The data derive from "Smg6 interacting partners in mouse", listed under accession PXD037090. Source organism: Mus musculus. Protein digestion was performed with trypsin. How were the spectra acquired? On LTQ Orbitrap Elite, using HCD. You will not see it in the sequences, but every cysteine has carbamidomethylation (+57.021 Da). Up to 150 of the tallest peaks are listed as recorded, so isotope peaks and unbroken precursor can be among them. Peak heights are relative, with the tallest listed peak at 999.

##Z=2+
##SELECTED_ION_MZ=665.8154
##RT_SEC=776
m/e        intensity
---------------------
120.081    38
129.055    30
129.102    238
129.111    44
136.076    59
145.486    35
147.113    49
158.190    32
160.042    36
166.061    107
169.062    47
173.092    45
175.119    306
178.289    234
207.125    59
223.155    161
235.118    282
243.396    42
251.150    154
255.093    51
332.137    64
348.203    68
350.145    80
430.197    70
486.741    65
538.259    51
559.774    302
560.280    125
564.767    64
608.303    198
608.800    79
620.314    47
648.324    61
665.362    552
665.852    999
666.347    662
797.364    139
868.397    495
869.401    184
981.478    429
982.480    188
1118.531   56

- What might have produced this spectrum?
    DPHLACVAYER (99%)

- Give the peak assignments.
  imm(Y) 136.08, y1 175.12, internal PH-CO 207.13, internal HL-CO 223.16, internal PH 235.12, internal HL 251.15, b3-H2O 332.14, internal PHL 348.20, b3 350.15, y4 538.26, y9++ 559.77, y9++ 13C 560.28, y10++ 608.30, y10++ 13C 608.80, y6 797.36, y7 868.40, y7 13C 869.40, y8 981.48, y8 13C 982.48, y9 1118.53

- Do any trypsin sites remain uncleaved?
  No site was missed.

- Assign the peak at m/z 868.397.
  m/z 868.397 is labelled y7, which refers to the last 7 residues (ACVAYER), charge 1+.

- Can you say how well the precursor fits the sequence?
  Referenced to the computed m/z of 665.8141, the error is +2.0 ppm.

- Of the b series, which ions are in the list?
  b3.